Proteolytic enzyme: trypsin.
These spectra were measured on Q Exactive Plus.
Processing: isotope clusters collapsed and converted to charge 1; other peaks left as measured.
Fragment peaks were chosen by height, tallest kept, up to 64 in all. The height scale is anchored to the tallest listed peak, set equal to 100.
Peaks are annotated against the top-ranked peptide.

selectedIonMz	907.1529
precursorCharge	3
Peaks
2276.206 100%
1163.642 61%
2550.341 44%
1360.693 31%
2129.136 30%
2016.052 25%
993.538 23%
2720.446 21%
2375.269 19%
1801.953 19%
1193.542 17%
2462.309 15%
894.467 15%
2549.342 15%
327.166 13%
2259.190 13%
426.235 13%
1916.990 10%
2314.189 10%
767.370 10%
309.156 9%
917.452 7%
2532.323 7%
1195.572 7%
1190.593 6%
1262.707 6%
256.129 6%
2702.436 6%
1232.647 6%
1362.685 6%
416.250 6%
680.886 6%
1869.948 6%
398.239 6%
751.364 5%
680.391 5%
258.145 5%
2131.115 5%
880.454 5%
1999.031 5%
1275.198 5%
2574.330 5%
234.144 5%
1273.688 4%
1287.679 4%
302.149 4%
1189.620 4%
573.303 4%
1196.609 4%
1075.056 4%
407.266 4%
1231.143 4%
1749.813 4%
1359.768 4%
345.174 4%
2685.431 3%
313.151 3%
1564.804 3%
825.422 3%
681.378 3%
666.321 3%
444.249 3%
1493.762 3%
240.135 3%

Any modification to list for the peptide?
No, none.

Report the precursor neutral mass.
2718.437 Da, obtained as 3 × (m/z − 1.00728).

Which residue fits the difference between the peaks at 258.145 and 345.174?
That is a gap of 87.029, so it matches serine (S) (residue mass 87.032).

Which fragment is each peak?
y3 (407.266), y7 (894.467), y8 (993.538), y10 (1163.642), y11 (1262.707), y12 (1359.768), y12++ (680.391), y16 (1801.953), y17 (1916.990), y18 (2016.052), y19 (2129.136), y20 (2276.206), y21 (2375.269), y22 (2462.309), y23 (2549.342), b3 (258.145), b4 (345.174), b5 (444.249), b11 (1189.620), b13 (1360.693), y18-NH3 (1999.031), y20-NH3 (2259.190), y23-NH3 (2532.323), b3-H2O (240.135), b4-H2O (327.166), b5-H2O (426.235), b6-H2O (573.303), a5 (416.250), y23 isotope (2550.341)

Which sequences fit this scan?
GISSVFIVDRDGNPVGIVSERDFIK (secure, 99%)

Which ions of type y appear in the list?
y3, y7, y8, y10, y11, y12, y16, y17, y18, y19, y20, y21, y22 and y23.

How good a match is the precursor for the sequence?
That is an error of +1.0 ppm, since the calculated m/z is 907.1520.

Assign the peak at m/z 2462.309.
At m/z 2462.309: y22, corresponding to the last 22 residues (SVFIVDRDGNPVGIVSERDFIK), charge 1+.